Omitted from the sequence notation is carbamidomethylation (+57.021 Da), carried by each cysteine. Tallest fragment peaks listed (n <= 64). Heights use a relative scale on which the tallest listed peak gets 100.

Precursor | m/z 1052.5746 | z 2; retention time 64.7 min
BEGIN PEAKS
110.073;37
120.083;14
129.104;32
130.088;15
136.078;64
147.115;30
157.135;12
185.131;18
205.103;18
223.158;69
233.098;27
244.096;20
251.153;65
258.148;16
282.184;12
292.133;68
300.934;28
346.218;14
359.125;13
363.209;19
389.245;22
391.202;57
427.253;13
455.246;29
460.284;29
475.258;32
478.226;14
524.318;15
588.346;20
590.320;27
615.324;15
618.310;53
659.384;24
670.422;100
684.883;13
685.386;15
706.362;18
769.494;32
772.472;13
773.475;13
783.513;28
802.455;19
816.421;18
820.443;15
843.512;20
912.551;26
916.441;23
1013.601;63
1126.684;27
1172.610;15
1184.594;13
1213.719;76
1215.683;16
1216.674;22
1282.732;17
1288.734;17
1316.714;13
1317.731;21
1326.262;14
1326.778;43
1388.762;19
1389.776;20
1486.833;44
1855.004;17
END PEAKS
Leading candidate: HIGFYPTPSAIIAFEEALK - 90%
Modifications: none
Formula: C101H150N22O27
Monoisotopic mass: 2103.1041 Da
Explained intensity: 33%
Bond coverage: 8 of 18
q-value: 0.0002
Residues whose order the peaks leave open: H1-I2, G3-F4, P8-A13, F14-E15, E16-L18
Matched peaks:
BEGIN PEAKS
110.073;37 (imm(H))
120.083;14 (imm(F))
129.104;32 (y1-H2O)
130.088;15 (y1-NH3)
136.078;64 (imm(Y))
147.115;30 (y1)
157.135;12 (?)
185.131;18 (?)
205.103;18 (?)
223.158;69 (a2)
233.098;27 (?)
244.096;20 (?)
251.153;65 (b2)
258.148;16 (?)
282.184;12 (?)
292.133;68 (?)
300.934;28 (?)
346.218;14 (?)
359.125;13 (?)
363.209;19 (?)
389.245;22 (?)
391.202;57 (?)
427.253;13 (a4)
455.246;29 (b4)
460.284;29 (y4)
475.258;32 (?)
478.226;14 (?)
524.318;15 (?)
588.346;20 (?)
590.320;27 (?)
615.324;15 (?)
618.310;53 (b5)
659.384;24 (?)
670.422;100 (?)
684.883;13 (b13 2+)
685.386;15 (b13 2+ isotope)
706.362;18 (?)
769.494;32 (?)
772.472;13 (?)
773.475;13 (?)
783.513;28 (?)
802.455;19 (?)
816.421;18 (b7)
820.443;15 (?)
843.512;20 (?)
912.551;26 (?)
916.441;23 (?)
1013.601;63 (?)
1126.684;27 (?)
1172.610;15 (?)
1184.594;13 (?)
1213.719;76 (?)
1215.683;16 (?)
1216.674;22 (?)
1282.732;17 (?)
1288.734;17 (y12)
1316.714;13 (?)
1317.731;21 (?)
1326.262;14 (?)
1326.778;43 (?)
1388.762;19 (?)
1389.776;20 (y13)
1486.833;44 (y14)
1855.004;17 (?)
END PEAKS

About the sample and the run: Recorded for this sample: material: bacterial cells; medium: meat simulation medium; time: exponential growth phase. The sample was digested using trypsin. Instrument: Q Exactive HF-X, HCD.